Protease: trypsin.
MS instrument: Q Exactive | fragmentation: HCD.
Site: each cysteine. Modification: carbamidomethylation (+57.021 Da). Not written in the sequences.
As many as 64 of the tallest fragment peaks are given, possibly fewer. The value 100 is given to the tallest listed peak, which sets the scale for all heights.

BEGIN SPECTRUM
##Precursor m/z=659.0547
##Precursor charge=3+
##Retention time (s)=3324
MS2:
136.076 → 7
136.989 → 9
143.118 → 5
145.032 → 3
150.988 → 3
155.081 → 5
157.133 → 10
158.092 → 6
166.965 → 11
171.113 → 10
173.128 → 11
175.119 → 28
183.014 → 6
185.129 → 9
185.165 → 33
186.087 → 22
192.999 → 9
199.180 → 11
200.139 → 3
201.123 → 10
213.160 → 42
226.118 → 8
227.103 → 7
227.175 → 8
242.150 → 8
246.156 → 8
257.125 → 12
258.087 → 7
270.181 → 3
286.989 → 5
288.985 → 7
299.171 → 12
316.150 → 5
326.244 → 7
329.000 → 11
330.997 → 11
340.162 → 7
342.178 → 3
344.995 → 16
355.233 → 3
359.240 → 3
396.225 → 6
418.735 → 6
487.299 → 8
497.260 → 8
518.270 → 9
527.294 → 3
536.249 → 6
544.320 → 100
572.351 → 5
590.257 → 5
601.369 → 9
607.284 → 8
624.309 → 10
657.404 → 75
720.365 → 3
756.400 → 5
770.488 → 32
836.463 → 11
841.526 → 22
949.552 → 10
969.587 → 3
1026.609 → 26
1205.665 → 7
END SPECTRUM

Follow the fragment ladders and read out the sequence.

The precursor at m/z 659.0547 with charge 3+ has a neutral mass of 1974.142 Da.

y series from the C-terminal end, starting value H2O + H+ (19.018):
y1 175.119: +156.101 = R
y2 246.156: +71.037 = A
y3 359.240: +113.084 = L/I
y4 487.299: +128.059 = Q
y5 544.320: +57.021 = G
y6 657.404: +113.084 = L/I
y7 770.488: +113.084 = L/I
y8 841.526: +71.038 = A
y9 969.587: +128.061 = Q
y10 1026.609: +57.022 = G
How far from the last y ion to MH+? 948.54 = unidentified residues

b ions in order from the N-terminus, measured from a proton (1.007):
b2 213.160: +212.153 = possibly L/I + V (order not shown)
b3 326.244: +113.084 = L/I
b? 836.463: +510.219 = unidentified residues
b? 949.552: +113.089 = L/I
b? 1205.665: +256.113 = a mass that would fit Q + Q

Sequence with mass gaps: [212.153]L[510.219]LGQALLGQLAR. Mass does not tell L from I, so L stands for either.

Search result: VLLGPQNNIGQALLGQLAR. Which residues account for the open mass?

VL accounts for the 212.153 gap (calc. 212.152).
GPQNN accounts for the 510.219 gap (calc. 510.219).
Its calculated mass is 1974.137 Da, and the precursor gives 1974.142.

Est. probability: 0.99
Annotated peaks: y1 +R = 175.12 | y2 +A = 246.16 | y3 +L = 359.24 | y4 +Q = 487.30 | y5 +G = 544.32 | y6 +L = 657.40 | y7 +L = 770.49 | y8 +A = 841.53 | y9 +Q = 969.59 | y10 +G = 1026.61 | b2 +VL = 213.16 | b3 +L = 326.24 | b8 = 836.46 | b9 +I = 949.55 | b12 +GQA = 1205.67 | y1-NH3 = 158.09 | y5-NH3 = 527.29 | a2 = 185.17 | internal LG-CO = 143.12 | internal GP = 155.08 | internal AL-CO = 157.13 | internal LG = 171.11 | internal AL = 185.13 | internal GQ = 186.09 | internal LL-CO = 199.18 | internal PQ = 226.12 | internal LL = 227.18 | internal QL = 242.15 | internal GQA = 257.13 | internal IGQ = 299.17 | internal PQN = 340.16 | internal NNI = 342.18 | internal ALLG = 355.23 | internal LGPQ = 396.23 | internal PQNNIG = 624.31